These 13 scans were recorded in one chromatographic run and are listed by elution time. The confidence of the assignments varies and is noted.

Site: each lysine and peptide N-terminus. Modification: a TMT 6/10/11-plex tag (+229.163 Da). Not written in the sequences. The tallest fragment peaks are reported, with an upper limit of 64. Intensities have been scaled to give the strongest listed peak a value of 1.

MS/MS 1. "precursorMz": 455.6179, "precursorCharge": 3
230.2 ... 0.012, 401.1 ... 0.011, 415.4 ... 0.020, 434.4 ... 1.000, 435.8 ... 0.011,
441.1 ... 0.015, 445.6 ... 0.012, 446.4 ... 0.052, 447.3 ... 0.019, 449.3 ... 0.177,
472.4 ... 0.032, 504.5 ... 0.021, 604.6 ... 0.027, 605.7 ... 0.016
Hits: none found
Measured neutral mass: 1363.832 Da

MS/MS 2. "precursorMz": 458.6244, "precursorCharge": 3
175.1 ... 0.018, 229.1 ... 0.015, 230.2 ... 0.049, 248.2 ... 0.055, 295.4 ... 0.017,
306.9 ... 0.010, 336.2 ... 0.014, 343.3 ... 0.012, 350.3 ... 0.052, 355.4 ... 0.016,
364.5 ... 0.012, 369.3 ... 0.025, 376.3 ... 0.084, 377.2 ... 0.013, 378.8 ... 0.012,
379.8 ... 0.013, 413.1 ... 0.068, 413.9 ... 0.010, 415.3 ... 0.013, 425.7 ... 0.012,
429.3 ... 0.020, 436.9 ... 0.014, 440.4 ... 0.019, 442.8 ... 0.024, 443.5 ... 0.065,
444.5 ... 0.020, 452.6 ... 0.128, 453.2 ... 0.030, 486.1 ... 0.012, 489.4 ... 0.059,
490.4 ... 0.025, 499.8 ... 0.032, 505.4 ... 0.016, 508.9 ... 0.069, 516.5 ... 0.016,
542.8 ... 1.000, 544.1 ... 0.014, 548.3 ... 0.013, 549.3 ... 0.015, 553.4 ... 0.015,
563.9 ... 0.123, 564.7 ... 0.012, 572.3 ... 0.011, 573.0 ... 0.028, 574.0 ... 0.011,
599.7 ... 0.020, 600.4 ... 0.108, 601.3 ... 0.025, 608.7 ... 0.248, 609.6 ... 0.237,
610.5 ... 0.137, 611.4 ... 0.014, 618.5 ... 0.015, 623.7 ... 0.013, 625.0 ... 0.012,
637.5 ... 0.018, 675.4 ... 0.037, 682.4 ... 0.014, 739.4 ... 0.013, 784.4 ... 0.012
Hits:
* ARLEGELK (75%)
Measured neutral mass: 1372.851 Da
What each peak is:
m/z 350.3: b4++
m/z 376.3: y1
m/z 377.2: y1 13C
m/z 429.3: a2
m/z 443.5: b6++
m/z 452.6: precursor-H2O+++
m/z 489.4: y2
m/z 490.4: y2 13C
m/z 499.8: b7++
m/z 600.4: y3-H2O
m/z 601.3: y3-H2O 13C
m/z 675.4: y4

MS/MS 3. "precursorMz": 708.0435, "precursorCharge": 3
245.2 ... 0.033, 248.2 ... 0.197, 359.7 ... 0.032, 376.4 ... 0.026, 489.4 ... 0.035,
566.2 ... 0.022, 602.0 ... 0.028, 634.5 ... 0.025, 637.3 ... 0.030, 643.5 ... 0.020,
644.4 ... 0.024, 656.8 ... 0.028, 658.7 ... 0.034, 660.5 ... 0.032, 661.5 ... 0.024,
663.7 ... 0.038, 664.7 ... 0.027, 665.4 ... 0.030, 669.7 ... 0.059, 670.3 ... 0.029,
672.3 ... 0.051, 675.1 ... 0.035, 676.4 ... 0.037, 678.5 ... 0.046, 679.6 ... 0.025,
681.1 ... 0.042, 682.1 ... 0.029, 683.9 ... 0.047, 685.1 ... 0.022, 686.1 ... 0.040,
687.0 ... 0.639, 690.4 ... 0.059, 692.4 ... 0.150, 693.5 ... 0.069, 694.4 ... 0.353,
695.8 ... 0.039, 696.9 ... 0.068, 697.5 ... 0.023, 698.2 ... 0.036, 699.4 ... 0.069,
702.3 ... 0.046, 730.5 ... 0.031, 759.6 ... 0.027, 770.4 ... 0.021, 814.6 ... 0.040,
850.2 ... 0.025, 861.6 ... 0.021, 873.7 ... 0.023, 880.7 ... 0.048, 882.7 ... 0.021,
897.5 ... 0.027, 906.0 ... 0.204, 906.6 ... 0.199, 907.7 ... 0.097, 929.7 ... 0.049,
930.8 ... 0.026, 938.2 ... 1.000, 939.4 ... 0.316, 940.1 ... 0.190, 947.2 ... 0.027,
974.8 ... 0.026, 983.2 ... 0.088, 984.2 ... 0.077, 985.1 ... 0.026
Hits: not identified
Measured neutral mass: 2121.109 Da

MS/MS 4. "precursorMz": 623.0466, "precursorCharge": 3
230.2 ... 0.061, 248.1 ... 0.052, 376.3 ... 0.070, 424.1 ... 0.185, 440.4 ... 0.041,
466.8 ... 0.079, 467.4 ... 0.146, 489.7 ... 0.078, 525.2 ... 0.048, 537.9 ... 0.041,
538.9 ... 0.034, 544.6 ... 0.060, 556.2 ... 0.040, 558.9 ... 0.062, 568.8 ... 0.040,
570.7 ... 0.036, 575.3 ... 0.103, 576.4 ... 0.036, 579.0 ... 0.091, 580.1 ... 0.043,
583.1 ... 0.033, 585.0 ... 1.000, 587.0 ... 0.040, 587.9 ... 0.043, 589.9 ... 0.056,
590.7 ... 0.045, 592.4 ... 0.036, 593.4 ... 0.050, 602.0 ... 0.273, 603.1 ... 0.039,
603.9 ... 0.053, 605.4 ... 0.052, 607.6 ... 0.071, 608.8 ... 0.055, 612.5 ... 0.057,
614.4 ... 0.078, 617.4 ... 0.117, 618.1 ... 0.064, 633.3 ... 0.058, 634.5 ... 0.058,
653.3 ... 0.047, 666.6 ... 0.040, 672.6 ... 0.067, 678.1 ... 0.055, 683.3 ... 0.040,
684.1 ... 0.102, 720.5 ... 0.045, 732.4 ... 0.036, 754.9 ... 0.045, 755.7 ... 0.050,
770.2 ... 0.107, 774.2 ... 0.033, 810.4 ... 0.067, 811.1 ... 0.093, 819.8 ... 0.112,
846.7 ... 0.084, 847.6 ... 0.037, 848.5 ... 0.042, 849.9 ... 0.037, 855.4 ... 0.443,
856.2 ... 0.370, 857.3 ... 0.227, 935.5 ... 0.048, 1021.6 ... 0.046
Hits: unknown
Measured neutral mass: 1866.118 Da

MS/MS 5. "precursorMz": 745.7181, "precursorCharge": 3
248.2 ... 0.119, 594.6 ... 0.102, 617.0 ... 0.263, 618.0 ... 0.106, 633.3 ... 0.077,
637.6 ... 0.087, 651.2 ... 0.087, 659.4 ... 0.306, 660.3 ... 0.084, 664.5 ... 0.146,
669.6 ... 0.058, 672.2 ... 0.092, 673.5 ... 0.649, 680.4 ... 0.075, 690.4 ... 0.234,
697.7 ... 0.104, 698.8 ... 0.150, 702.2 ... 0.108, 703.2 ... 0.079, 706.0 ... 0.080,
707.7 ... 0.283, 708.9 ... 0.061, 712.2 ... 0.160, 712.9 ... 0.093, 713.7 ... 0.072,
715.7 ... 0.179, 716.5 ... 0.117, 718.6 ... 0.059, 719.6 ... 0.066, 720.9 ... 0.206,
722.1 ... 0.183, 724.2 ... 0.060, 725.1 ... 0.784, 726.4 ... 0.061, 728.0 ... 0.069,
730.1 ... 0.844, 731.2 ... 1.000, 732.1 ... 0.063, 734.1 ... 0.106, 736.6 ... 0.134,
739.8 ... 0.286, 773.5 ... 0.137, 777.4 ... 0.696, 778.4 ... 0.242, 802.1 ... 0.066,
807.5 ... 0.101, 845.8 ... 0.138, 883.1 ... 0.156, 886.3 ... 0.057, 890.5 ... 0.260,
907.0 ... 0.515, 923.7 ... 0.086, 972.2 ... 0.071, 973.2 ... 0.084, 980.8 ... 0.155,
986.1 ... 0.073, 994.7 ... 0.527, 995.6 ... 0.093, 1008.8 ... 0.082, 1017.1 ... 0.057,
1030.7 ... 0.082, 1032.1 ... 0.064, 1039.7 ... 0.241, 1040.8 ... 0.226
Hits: not identified
Measured neutral mass: 2234.132 Da

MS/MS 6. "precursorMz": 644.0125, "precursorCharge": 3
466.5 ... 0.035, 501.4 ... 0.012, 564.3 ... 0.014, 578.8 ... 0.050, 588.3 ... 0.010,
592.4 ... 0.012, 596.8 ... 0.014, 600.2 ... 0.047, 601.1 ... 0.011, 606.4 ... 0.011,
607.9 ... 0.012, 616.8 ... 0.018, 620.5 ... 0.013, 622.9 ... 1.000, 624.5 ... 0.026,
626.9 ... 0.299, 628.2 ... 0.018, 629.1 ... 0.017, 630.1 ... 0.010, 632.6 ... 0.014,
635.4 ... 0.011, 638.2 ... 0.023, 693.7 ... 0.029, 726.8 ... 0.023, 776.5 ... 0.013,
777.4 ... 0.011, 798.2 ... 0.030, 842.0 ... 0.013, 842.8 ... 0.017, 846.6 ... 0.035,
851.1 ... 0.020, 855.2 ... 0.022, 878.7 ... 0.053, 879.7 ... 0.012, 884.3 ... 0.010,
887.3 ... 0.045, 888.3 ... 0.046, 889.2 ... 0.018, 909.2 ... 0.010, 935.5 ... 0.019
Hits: not identified
Measured neutral mass: 1929.016 Da

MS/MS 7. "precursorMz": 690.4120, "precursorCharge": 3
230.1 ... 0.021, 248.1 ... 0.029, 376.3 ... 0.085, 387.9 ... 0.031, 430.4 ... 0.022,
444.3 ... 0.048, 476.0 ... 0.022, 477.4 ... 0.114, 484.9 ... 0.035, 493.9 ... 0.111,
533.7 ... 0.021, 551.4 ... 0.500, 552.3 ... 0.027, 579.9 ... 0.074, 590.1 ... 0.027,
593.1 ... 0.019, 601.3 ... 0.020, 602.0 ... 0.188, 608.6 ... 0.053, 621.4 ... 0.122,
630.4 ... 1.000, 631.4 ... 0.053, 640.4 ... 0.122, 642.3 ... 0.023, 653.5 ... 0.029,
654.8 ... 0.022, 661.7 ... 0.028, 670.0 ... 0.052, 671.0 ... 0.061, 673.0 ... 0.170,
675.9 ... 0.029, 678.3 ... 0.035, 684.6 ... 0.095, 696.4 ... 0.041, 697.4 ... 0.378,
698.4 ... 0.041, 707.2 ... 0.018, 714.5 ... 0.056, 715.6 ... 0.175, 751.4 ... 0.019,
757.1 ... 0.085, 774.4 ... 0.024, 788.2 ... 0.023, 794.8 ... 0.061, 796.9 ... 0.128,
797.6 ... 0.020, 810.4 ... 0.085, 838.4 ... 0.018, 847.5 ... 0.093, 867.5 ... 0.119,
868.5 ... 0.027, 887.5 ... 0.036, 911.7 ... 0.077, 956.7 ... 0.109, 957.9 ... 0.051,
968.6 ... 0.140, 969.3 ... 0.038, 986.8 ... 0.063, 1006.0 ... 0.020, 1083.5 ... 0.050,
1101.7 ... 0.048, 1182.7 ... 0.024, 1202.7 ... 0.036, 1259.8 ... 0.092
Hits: not identified
Measured neutral mass: 2068.214 Da

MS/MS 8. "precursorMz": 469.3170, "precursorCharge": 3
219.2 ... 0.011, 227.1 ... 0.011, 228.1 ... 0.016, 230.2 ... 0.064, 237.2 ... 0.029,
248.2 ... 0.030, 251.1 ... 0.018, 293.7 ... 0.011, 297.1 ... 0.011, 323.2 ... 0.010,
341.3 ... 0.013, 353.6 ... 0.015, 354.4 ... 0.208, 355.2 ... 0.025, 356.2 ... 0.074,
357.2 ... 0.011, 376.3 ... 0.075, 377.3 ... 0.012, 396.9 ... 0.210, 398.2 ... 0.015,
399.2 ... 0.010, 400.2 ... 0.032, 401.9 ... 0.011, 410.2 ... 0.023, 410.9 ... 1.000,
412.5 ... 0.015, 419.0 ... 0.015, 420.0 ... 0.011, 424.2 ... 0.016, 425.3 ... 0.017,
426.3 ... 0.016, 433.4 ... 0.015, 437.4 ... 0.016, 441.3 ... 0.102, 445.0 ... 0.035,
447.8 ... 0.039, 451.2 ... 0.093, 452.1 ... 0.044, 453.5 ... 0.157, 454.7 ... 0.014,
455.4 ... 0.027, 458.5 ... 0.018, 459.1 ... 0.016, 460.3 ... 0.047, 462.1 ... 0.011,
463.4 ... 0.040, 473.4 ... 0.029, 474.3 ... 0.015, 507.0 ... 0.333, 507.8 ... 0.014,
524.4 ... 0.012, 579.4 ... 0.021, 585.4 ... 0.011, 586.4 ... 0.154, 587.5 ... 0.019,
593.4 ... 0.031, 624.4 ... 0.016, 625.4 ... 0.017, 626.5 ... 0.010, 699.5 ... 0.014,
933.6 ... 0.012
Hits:
* LLHNILPK (65%)
Measured neutral mass: 1404.929 Da
What each peak is:
m/z 237.2: y2++
m/z 354.4: b4++
m/z 376.3: y1
m/z 377.3: y1 13C
m/z 410.9: b5++
m/z 455.4: y2-H2O
m/z 463.4: precursor-H2O+++
m/z 473.4: y2
m/z 507.0: b7-H2O++
m/z 586.4: y3
m/z 587.5: y3 13C
m/z 593.4: b3

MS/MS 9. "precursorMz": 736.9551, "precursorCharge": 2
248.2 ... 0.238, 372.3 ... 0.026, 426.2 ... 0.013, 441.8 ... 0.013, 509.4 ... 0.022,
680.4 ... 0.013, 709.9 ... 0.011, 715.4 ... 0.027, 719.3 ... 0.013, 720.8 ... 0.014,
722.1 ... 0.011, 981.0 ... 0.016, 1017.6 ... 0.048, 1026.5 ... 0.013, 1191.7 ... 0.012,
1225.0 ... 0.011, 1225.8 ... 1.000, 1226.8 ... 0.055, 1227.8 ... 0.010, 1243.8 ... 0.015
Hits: no peptide assigned
Measured neutral mass: 1471.896 Da

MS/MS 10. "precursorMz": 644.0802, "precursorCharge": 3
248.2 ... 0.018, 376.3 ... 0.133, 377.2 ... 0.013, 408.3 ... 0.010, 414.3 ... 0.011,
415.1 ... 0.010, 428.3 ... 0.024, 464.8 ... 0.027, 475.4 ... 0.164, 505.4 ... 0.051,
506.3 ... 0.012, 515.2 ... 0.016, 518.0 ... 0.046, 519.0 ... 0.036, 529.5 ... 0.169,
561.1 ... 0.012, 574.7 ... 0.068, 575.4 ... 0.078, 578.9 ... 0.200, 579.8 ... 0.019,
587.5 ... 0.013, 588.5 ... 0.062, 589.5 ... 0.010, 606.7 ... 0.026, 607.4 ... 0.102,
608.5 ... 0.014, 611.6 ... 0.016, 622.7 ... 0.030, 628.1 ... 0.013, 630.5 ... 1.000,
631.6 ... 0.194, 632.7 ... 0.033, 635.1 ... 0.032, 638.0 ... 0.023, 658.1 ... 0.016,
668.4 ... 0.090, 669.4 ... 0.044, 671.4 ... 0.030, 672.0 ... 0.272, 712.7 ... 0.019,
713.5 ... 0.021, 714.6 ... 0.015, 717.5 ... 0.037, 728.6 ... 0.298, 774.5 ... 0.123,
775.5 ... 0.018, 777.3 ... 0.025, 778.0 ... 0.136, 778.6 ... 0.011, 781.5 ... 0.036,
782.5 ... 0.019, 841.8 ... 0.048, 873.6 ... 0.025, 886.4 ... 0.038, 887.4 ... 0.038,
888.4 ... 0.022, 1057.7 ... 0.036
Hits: unidentified
Measured neutral mass: 1929.219 Da

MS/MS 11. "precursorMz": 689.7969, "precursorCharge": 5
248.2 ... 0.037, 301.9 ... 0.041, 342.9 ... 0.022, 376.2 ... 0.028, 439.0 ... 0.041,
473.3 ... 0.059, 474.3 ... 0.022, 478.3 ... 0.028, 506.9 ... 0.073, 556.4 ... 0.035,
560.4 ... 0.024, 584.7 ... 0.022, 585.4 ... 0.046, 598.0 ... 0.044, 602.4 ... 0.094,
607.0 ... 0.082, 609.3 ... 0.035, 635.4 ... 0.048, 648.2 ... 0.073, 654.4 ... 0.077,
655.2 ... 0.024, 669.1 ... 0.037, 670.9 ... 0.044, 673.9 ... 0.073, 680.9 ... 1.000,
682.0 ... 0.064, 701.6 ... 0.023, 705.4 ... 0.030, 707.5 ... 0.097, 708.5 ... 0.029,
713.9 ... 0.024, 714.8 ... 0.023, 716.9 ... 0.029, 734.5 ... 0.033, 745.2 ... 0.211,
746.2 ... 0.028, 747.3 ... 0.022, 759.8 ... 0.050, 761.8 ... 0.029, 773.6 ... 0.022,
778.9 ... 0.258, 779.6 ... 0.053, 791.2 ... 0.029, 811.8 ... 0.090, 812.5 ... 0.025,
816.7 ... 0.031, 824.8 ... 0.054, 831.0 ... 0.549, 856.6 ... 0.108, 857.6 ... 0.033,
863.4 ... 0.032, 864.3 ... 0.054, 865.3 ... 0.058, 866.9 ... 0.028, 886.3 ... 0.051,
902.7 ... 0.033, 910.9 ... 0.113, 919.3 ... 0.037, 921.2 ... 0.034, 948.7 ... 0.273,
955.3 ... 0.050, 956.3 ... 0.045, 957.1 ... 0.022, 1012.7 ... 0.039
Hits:
* EILVGDVGVTITDPFKHFVGM[+15.9949]LPEK (95%)
Precursor error: +3.9 ppm
Source protein: Destrin (DSTN, P60981)
Species: Homo sapiens
Measured neutral mass: 3443.948 Da
What each peak is:
m/z 376.2: y1
m/z 602.4: y3
m/z 607.0: b10++
m/z 707.5: y14+++
m/z 745.2: y15+++
m/z 778.9: y16+++
m/z 811.8: y17+++
m/z 831.0: y18+++
m/z 856.6: b6
m/z 857.6: b6 13C
m/z 910.9: b21+++
m/z 1012.7: b8

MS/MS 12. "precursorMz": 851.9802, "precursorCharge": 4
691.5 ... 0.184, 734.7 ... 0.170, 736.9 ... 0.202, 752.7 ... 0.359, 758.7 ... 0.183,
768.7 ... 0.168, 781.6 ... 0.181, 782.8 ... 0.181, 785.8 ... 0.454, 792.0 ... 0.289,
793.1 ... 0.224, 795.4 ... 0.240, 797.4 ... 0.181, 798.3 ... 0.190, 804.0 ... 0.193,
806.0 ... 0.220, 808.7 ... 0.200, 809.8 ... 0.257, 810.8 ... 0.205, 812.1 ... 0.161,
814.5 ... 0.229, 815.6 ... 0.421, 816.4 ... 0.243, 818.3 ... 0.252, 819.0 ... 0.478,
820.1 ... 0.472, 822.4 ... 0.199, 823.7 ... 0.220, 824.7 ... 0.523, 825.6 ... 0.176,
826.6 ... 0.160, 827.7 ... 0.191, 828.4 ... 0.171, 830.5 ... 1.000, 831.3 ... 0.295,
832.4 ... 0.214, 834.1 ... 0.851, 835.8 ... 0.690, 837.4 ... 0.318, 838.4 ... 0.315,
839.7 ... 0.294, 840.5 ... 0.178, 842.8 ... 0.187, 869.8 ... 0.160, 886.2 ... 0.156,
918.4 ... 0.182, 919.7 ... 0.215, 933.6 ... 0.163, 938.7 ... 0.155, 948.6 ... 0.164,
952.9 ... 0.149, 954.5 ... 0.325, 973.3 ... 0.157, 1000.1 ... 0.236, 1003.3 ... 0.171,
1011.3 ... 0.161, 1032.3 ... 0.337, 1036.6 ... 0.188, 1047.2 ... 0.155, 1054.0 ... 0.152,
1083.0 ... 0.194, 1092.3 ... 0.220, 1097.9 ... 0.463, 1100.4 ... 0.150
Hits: no reliable match
Measured neutral mass: 3403.892 Da

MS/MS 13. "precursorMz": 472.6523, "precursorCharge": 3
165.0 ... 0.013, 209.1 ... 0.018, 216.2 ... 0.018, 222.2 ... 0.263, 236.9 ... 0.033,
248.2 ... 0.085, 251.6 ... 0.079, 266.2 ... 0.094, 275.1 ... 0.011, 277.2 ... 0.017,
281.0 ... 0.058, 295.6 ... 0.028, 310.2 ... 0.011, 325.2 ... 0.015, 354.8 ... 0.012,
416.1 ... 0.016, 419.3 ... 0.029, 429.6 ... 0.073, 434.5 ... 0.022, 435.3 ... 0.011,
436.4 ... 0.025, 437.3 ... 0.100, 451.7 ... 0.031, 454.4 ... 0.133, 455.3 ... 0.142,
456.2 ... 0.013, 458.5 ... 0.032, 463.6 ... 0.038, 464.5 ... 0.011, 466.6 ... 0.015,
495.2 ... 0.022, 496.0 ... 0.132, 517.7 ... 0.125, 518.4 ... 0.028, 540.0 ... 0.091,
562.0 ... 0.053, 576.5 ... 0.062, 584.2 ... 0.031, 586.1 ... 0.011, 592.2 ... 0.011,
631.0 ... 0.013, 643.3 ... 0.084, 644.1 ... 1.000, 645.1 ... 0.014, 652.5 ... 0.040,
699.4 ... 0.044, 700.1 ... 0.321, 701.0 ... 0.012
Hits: no peptide assigned
Measured neutral mass: 1414.935 Da

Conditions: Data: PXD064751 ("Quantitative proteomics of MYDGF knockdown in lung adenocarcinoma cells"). The biological material was derived from Homo sapiens. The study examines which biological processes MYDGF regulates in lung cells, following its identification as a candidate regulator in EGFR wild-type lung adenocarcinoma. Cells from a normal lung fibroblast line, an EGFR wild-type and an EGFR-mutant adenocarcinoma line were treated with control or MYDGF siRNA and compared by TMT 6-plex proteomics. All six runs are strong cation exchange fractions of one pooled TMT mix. Proteolysis: trypsin. Instrument = Orbitrap Fusion Lumos; fragmentation = CID. Fragment m/z values are accurate only to about 0.5.